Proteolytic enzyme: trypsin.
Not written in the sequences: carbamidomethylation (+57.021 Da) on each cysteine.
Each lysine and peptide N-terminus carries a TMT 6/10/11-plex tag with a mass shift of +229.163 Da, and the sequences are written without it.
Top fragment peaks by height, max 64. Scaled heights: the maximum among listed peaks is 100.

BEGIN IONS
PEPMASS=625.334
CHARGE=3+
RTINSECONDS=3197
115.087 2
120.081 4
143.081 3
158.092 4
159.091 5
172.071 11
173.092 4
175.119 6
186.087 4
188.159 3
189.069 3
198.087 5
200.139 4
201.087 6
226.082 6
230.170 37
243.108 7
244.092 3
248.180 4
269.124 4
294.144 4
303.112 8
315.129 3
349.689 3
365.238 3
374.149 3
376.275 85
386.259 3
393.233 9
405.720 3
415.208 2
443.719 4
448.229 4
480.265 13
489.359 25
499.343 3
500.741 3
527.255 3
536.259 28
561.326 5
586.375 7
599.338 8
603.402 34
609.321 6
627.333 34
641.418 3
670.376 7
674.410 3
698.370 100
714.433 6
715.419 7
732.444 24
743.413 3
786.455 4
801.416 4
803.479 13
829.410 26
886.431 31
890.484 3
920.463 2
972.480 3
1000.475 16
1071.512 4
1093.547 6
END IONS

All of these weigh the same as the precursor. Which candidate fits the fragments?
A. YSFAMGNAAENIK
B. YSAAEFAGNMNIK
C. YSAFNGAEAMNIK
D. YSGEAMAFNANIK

A
b and y ion matches: 13 for A, 5 for B, 6 for C and 5 for D.

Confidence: 99%
Peak assignments: internal AA-CO at 115.087 | immonium F at 120.081 | internal AA at 143.081 | internal NA-CO at 158.092 | internal GN at 172.071 | internal AE-CO at 173.092 | internal NA at 186.087 | internal MG at 189.069 | internal AE at 201.087 | internal EN-H2O at 226.082 | whole tag at 230.170 | internal GNA at 243.108 | internal EN at 244.092 | internal MGN at 303.112 | internal AEN at 315.129 | a(1) at 365.238 | internal AMGN at 374.149 | y(1) at 376.275 | b(1) at 393.233 | b(2) at 480.265 | y(2) at 489.359 | y(3)-NH3 at 586.375 | a(3) at 599.338 | y(3) at 603.402 | b(3)-H2O at 609.321 | b(3) at 627.333 | a(4) at 670.376 | b(4) at 698.370 | y(4)-H2O at 714.433 | y(4)-NH3 at 715.419 | y(4) at 732.444 | y(5)-NH3 at 786.455 | a(5) at 801.416 | y(5) at 803.479 | b(5) at 829.410 | b(6) at 886.431 | a(7) at 972.480 | b(7) at 1000.475 | b(8) at 1071.512
Probably co-isolated: TVMLESWR, 2+, precursor 625.84. Ions: y(1) at 175.119 | y(3) at 448.229 | b(3) at 561.326 | b(4) at 674.410 | b(6) at 890.484 | y(7) at 920.463